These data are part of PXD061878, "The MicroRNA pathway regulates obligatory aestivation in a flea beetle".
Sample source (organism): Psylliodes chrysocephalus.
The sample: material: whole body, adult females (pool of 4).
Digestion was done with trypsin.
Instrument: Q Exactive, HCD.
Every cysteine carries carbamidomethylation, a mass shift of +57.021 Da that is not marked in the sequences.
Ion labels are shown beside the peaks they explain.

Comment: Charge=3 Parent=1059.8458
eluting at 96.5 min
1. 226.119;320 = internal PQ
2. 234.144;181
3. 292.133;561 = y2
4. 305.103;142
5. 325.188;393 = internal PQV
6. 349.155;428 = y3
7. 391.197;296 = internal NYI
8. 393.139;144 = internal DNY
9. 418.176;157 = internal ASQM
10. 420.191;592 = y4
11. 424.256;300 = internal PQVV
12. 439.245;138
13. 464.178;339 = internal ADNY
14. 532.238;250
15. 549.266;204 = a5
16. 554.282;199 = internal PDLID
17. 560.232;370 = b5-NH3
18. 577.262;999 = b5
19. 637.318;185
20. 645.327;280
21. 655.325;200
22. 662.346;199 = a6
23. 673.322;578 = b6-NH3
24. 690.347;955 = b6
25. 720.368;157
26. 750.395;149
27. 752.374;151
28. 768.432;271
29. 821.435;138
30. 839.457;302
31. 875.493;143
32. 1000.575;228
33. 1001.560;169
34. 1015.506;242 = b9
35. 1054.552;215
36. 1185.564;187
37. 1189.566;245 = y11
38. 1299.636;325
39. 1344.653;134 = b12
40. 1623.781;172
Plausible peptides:
* IADNYIPDLIDTLASQMNPQVVCSVAGLC	90%
PTMs: only the fixed ones; Precursor mass error: -1.1 ppm; Bonds covered: 8 of 28; Source protein: Pulmonary surfactant-associated protein B (PSYICH_LOCUS5570, A0A9P0CT77); Location: 126-154; Measured neutral mass: 3176.516 Da; Cleavage: one end was not made by the enzyme